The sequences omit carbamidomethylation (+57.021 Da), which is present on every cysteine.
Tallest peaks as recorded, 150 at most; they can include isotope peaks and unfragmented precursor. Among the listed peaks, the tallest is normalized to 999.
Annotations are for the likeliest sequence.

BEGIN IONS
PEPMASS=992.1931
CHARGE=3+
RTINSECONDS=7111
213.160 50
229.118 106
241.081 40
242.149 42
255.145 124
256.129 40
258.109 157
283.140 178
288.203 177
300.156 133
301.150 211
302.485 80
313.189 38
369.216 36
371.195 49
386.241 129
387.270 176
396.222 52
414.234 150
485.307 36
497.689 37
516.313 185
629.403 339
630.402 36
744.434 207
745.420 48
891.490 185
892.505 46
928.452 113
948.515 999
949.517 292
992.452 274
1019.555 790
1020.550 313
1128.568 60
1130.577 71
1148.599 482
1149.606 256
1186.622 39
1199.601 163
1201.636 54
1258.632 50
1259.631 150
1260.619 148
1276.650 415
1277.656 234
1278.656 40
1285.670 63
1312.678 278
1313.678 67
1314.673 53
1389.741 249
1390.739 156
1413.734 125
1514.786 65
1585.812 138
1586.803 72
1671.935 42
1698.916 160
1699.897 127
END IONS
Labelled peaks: [(288.203, "y2"), (387.270, "y3"), (516.313, "y4"), (629.403, "y5"), (744.434, "y6"), (891.490, "y7"), (948.515, "y8"), (1019.555, "y9"), (1148.599, "y10"), (1276.650, "y11"), (1389.741, "y12"), (301.150, "b4"), (414.234, "b5"), (1128.568, "b12"), (1199.601, "b13"), (1312.678, "b14"), (1413.734, "b15"), (1514.786, "b16"), (1585.812, "b17"), (1698.916, "b18"), (1130.577, "y10-H2O"), (1258.632, "y11-H2O"), (1259.631, "y11-NH3"), (283.140, "b4-H2O"), (396.222, "b5-H2O"), (386.241, "a5"), (213.160, "internal-VI"), (229.118, "internal-DI"), (242.149, "internal-LQ"), (258.109, "internal-QE"), (313.189, "internal-ALQ"), (371.195, "internal-LQE"), (630.402, "y5 iso1"), (949.517, "y8 iso1"), (1020.550, "y9 iso1"), (1149.606, "y10 iso1"), (1277.656, "y11 iso1"), (1278.656, "y11 iso2"), (1313.678, "b14 iso1"), (1314.673, "b14 iso2"), (1390.739, "y12 iso1"), (1586.803, "b17 iso1")]
Proposed sequence: GGSVIVDAADRSALTTALQEAGFDIEVLR - 99%
Chemical formula: C128H212N36O45; Theoretical neutral mass: 2973.5407 Da; Share of listed intensity explained: 85%; Cleavages seen: 18 of 28; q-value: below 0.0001; Measured neutral mass: 2973.557 Da

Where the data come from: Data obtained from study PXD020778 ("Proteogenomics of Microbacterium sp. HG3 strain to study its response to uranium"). The sample comes from Microbacterium sp. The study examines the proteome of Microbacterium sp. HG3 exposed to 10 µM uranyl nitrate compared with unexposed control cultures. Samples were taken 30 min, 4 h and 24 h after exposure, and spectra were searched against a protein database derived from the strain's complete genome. Experimental condition: strain: HG3. Digestion enzyme: trypsin. MS used: Q Exactive HF.